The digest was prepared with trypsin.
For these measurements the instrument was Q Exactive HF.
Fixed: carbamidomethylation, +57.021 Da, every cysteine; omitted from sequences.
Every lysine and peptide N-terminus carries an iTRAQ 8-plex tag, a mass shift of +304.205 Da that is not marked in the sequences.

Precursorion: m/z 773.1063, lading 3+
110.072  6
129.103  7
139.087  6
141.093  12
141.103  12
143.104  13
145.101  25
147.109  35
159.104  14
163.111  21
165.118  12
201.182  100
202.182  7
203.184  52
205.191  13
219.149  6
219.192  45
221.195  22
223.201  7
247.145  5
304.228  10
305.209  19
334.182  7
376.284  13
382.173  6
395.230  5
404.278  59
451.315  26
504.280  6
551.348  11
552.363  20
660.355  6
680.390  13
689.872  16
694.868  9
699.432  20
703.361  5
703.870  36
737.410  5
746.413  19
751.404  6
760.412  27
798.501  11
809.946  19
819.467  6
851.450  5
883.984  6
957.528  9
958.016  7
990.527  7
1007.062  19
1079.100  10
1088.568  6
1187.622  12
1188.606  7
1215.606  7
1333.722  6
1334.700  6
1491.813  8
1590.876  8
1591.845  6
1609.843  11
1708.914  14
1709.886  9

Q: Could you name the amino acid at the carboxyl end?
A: Lysine, K.

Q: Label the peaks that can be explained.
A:
| m/z | ion |
|---|---|
| 305.21 | whole tag |
| 376.28 | a1 |
| 404.28 | b1 |
| 451.32 | y1 |
| 504.28 | b6^2 |
| 551.35 | b2 |
| 552.36 | y2 |
| 660.36 | b9^2 |
| 680.39 | b3 |
| 694.87 | b10-H2O^2 |
| 699.43 | y3 |
| 703.87 | b10^2 |
| 737.41 | b4 |
| 751.40 | b11-H2O^2 |
| 760.41 | b11^2 |
| 798.50 | y4 |
| 809.95 | b12^2 |
| 819.47 | y12^2 |
| 851.45 | b5 |
| 883.98 | y13^2 |
| 957.53 | y14^2 |
| 990.53 | b6-NH3 |

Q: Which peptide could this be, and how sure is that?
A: VFEGNRPTNSIVFTK, probability 99%

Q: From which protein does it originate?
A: Glucose-6-phosphate isomerase (A0A8C2RAT8), residues 475 to 489 (not unique: other genes encoding it, 8).

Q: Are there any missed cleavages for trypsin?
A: No missed sites.

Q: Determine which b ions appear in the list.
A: b1, b2, b3, b4, b5, b6, b9, b10, b11 and b12.